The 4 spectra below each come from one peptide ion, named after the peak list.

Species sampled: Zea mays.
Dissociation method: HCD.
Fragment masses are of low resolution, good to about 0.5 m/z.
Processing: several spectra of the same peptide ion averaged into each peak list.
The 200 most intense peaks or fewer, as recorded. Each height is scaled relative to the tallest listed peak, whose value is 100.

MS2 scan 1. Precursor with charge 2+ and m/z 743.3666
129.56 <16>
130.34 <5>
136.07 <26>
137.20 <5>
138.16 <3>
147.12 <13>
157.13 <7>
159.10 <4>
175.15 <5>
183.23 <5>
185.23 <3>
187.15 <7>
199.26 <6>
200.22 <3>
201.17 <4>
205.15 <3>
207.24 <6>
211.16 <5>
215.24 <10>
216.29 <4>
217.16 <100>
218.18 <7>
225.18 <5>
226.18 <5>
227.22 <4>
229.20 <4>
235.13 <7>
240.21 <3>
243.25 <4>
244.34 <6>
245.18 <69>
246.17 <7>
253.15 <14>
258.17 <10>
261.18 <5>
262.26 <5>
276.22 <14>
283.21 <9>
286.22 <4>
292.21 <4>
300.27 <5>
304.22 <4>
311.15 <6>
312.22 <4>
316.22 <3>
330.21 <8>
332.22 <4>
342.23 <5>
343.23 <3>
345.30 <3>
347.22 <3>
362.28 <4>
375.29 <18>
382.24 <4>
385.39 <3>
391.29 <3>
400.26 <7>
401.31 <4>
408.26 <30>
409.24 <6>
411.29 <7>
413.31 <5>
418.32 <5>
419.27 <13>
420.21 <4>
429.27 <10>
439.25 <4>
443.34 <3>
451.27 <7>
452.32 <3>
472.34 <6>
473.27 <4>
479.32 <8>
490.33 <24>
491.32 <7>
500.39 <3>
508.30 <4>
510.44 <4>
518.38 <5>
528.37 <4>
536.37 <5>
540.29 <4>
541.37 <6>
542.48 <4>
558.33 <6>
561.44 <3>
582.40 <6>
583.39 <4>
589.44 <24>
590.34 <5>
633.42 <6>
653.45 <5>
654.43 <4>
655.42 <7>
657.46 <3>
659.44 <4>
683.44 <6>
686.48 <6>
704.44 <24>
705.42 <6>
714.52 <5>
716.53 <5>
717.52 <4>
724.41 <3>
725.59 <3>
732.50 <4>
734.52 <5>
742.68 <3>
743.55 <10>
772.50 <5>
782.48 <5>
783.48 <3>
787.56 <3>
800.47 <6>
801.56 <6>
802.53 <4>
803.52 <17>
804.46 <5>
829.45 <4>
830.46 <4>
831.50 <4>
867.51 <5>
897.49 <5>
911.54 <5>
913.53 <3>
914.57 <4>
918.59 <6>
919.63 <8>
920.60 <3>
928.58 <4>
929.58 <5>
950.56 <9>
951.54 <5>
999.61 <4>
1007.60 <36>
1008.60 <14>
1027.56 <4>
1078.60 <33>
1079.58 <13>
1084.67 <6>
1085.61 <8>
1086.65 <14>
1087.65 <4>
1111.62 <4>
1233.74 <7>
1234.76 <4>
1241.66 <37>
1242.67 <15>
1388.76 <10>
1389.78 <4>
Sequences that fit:
1) PFYAGFVDVDVEK (almost certain)
Chemical formula: C71H100N14O21
Assigned peaks:
ion	m/z
a2	217.16
b2	245.18
y11	1241.66
y9	1007.60
y10	1078.60
b3	408.26
Imm-Y	136.07
y4	490.33
y6	704.44
y5	589.44
y3	375.29
y7	803.52
y11 13C	1242.67
y9 13C	1008.60
y2	276.22
y1	147.12
y10 13C	1079.58
y2-H2O	258.17
y12	1388.76
y8	950.56
b4	479.32
a4	451.27
y4 13C	491.32
y4-H2O	472.34
y6 13C	705.42
b3 13C	409.24
b6	683.44
b8	897.49
b5-H2O	518.38
y7 13C	804.46
b7	782.48
y5 13C	590.34
y8 13C	951.54
b5	536.37
y12 13C	1389.78
a5	508.30
b10	1111.62

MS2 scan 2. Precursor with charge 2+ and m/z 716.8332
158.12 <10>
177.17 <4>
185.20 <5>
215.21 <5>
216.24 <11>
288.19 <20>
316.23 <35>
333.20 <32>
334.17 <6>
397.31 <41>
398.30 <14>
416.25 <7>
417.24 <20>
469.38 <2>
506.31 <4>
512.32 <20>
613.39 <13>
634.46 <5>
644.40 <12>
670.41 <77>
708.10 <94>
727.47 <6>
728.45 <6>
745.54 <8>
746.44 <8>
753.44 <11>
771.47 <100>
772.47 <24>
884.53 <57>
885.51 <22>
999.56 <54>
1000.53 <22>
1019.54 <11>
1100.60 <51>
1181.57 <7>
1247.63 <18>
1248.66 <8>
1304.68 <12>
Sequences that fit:
1) QGFTDLTGTDYSK (almost certain)
Chemical formula: C62H93N15O24
Assigned peaks:
ion	m/z
y7	771.47
precursor-H2O++	708.10
y6	670.41
y8	884.53
y9	999.56
y10	1100.60
y3	397.31
b3-NH3	316.23
b3	333.20
y7 13C	772.47
y8 13C	885.51
y9 13C	1000.53
y4	512.32
b4-NH3	417.24
y11	1247.63
y3 13C	398.30
y5	613.39
y12	1304.68
b6-H2O	644.40
y7-H2O	753.44
b10-NH3	1019.54
y2-H2O	216.24
a2	158.12
y11 13C	1248.66
b7-NH3	746.44
b7-H2O	745.54
b11-H2O	1181.57
b4-H2O	416.25
a6	634.46

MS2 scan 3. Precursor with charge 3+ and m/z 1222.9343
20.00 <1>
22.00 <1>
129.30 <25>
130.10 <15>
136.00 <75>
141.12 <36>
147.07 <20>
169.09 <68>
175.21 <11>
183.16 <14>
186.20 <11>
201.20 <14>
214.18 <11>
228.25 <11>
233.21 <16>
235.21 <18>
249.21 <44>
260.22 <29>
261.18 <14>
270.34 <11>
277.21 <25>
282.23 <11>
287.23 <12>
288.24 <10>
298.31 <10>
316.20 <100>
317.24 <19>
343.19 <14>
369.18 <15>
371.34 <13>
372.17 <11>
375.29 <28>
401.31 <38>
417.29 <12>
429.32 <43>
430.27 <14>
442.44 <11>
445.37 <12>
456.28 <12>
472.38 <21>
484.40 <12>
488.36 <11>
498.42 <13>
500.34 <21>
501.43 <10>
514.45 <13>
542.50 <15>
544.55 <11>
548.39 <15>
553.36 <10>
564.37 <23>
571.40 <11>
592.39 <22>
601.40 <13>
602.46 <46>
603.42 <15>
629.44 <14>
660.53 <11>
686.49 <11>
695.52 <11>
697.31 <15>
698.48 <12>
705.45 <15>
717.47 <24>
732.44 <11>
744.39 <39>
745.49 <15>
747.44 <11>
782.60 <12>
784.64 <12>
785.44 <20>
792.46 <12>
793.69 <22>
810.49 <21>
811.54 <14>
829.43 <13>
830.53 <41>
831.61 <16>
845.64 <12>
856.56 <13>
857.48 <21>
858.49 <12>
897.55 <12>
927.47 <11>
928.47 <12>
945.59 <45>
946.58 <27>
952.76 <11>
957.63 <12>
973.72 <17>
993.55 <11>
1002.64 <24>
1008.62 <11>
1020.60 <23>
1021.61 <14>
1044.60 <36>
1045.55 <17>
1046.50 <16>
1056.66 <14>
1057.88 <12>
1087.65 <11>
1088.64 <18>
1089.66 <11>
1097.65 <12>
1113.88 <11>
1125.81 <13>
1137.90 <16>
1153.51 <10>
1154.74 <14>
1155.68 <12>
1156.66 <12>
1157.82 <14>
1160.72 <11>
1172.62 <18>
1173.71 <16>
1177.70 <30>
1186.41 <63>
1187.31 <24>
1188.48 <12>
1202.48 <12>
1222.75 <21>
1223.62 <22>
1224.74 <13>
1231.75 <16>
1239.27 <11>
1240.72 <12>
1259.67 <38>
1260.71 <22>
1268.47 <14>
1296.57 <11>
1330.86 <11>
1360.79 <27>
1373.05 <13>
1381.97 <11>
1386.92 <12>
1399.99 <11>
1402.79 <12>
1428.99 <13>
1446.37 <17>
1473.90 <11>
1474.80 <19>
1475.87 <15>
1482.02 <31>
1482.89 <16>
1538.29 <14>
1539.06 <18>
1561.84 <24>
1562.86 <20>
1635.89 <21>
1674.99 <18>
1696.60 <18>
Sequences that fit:
1) LYPAFIAEDLYPHTETMLSNTSQVDLDNIDLK (almost certain)
Chemical formula: C164H252N38O55S
Assigned peaks:
ion	m/z
Imm-Y	136.00
y21++	1186.41
y5	602.46
y8	945.59
a2	249.21
y7	830.53
y11	1259.67
y9	1044.60
y26++	1482.02
y2	260.22
y3	375.29
y12	1360.79
y8 13C	946.58
b2	277.21
y6	717.47
y14	1561.84
b9	1020.60
a5	564.37
y11 13C	1260.71
b5	592.39
y14 13C	1562.86
y1	147.07
y13	1474.80
y15	1674.99
y10	1172.62
y9 13C	1045.55
y25++	1446.37
y10 13C	1173.71
y20++	1137.90
y7 13C	831.61
b6	705.45
y5 13C	603.42
y27++	1538.29
b9 13C	1021.61
a4	417.29
b4	445.37
y4	488.36
y24++	1381.97

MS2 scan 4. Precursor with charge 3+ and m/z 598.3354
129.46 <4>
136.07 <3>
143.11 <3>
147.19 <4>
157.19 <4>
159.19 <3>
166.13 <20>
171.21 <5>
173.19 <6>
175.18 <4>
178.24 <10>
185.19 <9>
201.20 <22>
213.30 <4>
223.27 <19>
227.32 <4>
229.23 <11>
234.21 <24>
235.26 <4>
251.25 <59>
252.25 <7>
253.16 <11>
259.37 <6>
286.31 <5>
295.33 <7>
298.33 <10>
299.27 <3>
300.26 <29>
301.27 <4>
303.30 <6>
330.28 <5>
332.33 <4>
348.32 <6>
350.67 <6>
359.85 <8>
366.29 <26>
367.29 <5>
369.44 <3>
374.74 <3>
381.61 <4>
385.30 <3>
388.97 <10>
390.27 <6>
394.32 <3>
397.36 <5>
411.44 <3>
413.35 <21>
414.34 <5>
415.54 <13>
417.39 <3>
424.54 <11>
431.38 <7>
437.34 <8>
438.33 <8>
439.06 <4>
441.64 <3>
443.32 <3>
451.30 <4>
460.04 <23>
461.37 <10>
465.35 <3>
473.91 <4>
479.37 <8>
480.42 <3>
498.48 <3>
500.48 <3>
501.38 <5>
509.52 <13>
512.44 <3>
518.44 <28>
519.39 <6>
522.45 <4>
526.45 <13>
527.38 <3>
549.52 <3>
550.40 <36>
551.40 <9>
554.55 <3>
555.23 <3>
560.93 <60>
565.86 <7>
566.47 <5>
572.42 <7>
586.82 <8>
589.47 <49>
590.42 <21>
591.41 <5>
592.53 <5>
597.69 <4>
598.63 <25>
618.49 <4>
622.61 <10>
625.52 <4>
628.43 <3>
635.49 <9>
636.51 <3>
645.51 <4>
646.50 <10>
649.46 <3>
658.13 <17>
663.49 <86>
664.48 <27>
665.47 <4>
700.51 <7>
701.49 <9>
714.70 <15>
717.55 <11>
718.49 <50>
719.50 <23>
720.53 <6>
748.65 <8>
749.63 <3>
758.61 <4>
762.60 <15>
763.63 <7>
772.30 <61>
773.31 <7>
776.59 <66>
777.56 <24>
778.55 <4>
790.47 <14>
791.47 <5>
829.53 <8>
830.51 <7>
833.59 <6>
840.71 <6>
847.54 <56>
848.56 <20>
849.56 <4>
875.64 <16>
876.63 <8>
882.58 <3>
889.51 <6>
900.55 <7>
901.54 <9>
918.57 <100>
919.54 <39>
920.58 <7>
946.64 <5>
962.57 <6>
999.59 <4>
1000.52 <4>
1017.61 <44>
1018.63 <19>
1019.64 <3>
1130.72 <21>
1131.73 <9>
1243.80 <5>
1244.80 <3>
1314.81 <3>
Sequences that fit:
1) LHDIALLVAEEASQRK (almost certain)
Chemical formula: C78H133N23O25
Assigned peaks:
ion	m/z
y8	918.57
b6	663.49
b7	776.59
y14++	772.30
y15+++	560.93
b2	251.25
y7	847.54
y6	718.49
y5	589.47
y9	1017.61
y8 13C	919.54
b5	550.40
y4	518.44
b6 13C	664.48
b3	366.29
b7 13C	777.56
y8++	460.04
y6 13C	719.50
y5 13C	590.42
y3-H2O	413.35
y10	1130.72
y7 13C	848.56
y9 13C	1018.63
a2	223.27
y12++	658.13
b8	875.64
y13++	714.70
y9++	509.52
y7++	424.54
b7++	388.97
y11++	622.61
b4-H2O	461.37
b5 13C	551.40
y8-NH3	901.54
y10 13C	1131.73
a6	635.49
y6-NH3	701.49
b8++	438.33
b4	479.37
y6++	359.85
y7-H2O	829.53
b8 13C	876.63
y5-NH3	572.42
y6-H2O	700.51
y3	431.38
y2	303.30
y4 13C	519.39
b3 13C	367.29
b9	946.64
y11	1243.80
b9++	473.91
y1	147.19
b6-H2O	645.51
b4 13C	480.42
y12	1314.81
y11 13C	1244.80